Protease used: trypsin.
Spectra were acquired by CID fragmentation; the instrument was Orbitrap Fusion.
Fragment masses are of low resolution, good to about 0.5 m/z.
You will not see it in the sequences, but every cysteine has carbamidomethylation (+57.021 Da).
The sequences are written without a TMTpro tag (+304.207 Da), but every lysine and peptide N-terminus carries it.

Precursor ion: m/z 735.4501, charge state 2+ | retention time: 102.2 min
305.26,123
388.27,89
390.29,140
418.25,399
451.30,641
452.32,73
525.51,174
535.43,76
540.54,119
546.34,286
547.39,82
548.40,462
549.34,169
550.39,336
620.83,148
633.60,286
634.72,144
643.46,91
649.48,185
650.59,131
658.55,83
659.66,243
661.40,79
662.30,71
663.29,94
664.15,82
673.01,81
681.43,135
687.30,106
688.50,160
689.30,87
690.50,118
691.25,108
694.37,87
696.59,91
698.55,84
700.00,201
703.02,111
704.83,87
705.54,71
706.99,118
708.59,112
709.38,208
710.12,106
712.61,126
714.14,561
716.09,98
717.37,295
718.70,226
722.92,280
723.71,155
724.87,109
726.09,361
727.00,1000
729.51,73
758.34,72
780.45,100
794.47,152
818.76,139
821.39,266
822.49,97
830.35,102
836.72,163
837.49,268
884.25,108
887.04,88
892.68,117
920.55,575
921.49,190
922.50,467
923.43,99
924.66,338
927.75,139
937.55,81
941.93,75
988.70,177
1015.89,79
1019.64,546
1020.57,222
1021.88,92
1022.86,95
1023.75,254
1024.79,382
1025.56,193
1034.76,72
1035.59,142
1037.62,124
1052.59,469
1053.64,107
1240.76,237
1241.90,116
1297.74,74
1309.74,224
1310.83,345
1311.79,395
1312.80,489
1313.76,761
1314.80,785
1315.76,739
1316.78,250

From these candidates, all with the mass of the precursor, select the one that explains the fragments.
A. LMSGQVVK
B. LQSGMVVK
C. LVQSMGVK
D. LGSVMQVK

B (LQSGMVVK). Matched fragment ions of the b and y series: 10 for A, 15 for B, 6 for C and 7 for D.

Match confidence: 99%
Assignments: 451.30: y1; 550.39: y2; 649.48: y3; 780.45: y4; 837.49: y5; 924.66: y6; 1052.59: y7; 418.25: b1; 546.34: b2; 690.50: b4; 821.39: b5; 920.55: b6; 1019.64: b7; 1034.76: y7-H2O; 1035.59: y7-NH3; 390.29: a1; 726.09: precursor-H2O²⁺; 452.32: y1 13C; 547.39: b2 13C; 822.49: b5 13C; 921.49: b6 13C; 1020.57: b7 13C; 1053.64: y7 13C